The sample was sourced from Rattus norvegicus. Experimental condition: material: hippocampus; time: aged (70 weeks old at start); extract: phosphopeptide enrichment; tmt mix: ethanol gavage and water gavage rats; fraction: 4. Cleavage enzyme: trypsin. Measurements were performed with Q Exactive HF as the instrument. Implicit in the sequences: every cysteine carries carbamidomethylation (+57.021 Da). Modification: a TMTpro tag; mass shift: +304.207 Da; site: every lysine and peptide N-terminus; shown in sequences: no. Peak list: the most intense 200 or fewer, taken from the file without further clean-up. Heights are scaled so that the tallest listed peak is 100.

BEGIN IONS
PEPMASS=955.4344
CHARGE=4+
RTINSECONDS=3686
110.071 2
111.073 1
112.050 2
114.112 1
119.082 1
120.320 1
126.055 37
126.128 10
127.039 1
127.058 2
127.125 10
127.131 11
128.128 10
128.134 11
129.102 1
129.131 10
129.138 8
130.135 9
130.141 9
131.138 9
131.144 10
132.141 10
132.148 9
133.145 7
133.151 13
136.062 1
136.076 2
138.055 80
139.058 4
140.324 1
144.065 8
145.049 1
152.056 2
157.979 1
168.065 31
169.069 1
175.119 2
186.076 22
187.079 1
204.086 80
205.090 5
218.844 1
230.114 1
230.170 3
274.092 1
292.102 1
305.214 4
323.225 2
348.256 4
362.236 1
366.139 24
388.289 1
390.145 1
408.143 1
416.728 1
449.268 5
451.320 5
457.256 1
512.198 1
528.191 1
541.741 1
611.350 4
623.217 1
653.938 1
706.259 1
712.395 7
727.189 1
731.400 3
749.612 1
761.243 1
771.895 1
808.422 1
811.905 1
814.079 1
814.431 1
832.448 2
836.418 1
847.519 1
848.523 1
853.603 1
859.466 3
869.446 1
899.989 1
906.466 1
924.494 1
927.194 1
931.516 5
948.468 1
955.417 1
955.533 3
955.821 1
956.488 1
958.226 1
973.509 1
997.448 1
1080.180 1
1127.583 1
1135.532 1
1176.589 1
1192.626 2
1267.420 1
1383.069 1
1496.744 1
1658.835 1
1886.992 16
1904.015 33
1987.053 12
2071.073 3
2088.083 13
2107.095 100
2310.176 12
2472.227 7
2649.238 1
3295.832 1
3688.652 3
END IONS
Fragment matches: 451.320 [y(1)]; 611.350 [y(2)]; 712.395 [y(3)]; 859.466 [y(4)]; 973.509 [y(5)]; 362.236 [b(1)]; 449.268 [b(2)]; 731.400 [b(5)]; 832.448 [b(6)]; 931.516 [b(7)]; 1192.626 [b(9)]; 814.431 [b(6)-H2O]; 138.055 [HexNAc fragment]; 144.065 [HexNAc fragment]; 168.065 [HexNAc-2H2O]; 186.076 [HexNAc-H2O]; 204.086 [HexNAc]; 274.092 [NeuAc-H2O]; 292.102 [NeuAc]; 366.139 [HexHexNAc]; 528.191 [Hex2HexNAc]; 1904.015 [Y0]; 2107.095 [Y1]; 2310.176 [Y2]; 2472.227 [Y3]; 230.114 [internal QT]; 305.214 [cleaved tag]; 126.128 [tag reporter]; 127.125 [tag reporter]; 127.131 [tag reporter]; 128.128 [tag reporter]; 128.134 [tag reporter]; 129.131 [tag reporter]; 129.138 [tag reporter]; 130.135 [tag reporter]; 130.141 [tag reporter]; 131.138 [tag reporter]; 131.144 [tag reporter]; 132.141 [tag reporter]; 132.148 [tag reporter]; 133.145 [tag reporter]; 133.151 [tag reporter]; 139.058 [HexNAc fragment+i]; 169.069 [HexNAc-2H2O+i]; 187.079 [HexNAc-H2O+i]; 205.090 [HexNAc+i]
Peptide call: GSPGQTVN(HexNAc4Hex5NeuAc1)FTCK selected as M+1 (fairly high, 90%)
Mods: an N-glycan of composition HexNAc4Hex5NeuAc1 on N8
Theoretical neutral mass: 3816.6889 Da
Share of listed intensity explained: 79%
Cleavages seen: 9 of 11
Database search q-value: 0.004
From protein: Tyrosine-protein phosphatase non-receptor type substrate 1 (Sirpa, P97710)
Species: Rattus norvegicus
Observed mass: 3817.708 Da (M+1 peak)
Stretches of unproven order: P3-Q5